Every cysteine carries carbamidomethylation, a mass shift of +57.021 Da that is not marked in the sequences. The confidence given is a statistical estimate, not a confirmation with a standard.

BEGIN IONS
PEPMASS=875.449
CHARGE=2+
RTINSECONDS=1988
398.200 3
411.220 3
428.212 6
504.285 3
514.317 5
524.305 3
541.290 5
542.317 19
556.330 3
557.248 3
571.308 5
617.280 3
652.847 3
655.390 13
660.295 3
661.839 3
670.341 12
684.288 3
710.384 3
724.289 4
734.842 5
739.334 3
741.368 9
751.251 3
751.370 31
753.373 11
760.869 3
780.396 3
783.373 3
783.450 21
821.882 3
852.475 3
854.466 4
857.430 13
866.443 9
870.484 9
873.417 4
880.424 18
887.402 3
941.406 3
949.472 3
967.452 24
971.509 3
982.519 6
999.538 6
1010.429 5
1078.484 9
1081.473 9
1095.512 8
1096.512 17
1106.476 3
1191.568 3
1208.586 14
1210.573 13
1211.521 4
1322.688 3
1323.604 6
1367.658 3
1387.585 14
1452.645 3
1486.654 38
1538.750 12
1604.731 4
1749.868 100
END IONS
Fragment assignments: y_7 = 751.370 | y_9 = 967.452 | b_7 = 783.450 | b_5 = 542.317 | y_8 = 880.424 | y_11 = 1208.586 | b_6 = 655.390 | precursor-H2O(2+) = 866.443 | y_10-NH3 = 1078.484 | b_8 = 870.484 | y_10 = 1095.512 | b_9-NH3 = 982.519 | b_9 = 999.538 | a_5 = 514.317 | b_4-H2O = 411.220 | y_11-NH3 = 1191.568 | b_5-H2O = 524.305 | b_13-H2O = 1367.658 | y_14-NH3(2+) = 760.869 | b_8-H2O = 852.475
Assignment: IVSEILQSEPGMTFAK [90%]
Formula: C78H128N18O25S | Theoretical neutral mass: 1748.9019 Da | Backbone bonds with an ion: 5 of 15 | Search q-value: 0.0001 | Protein's organism: Periconia digitata | Residues the ladder does not order: I1-I5, P10-K16

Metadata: The sample material stems from Periconia digitata. Conditions of this sample: strain: Y3 (CNCM I-4278); material: mycelium. Enzymatic digestion was performed using trypsin. What were the spectra measured on? timsTOF Pro.